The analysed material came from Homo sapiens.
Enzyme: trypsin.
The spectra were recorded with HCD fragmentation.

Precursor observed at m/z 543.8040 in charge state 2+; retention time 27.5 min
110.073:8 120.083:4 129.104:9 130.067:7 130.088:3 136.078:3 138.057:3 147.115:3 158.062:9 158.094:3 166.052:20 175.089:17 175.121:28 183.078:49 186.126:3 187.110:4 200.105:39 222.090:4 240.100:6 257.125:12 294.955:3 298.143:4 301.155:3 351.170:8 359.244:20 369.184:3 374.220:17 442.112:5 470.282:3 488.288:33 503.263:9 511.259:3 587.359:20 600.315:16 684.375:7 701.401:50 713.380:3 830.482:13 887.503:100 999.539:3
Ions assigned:
y1-NH3: 158.094
y1: 175.121
b2-NH3: 183.078
internal-GK: 186.126
b2: 200.105
b3-NH3: 240.100
b3: 257.125
internal-GKN[Deamidated]: 301.155
y3: 359.244
y4-H2O: 470.282
y4: 488.288
y5: 587.359
y6-H2O: 684.375
y7: 830.482
y8: 887.503
Sequence: AQGKN[Deamidated]VEAIR - 0.99
PTMs: deamidation on N5
Calculated monoisotopic mass: 1085.5829 Da
Mass error: +9.7 ppm
Cleavages seen: 6 of 9
Organism: Homo sapiens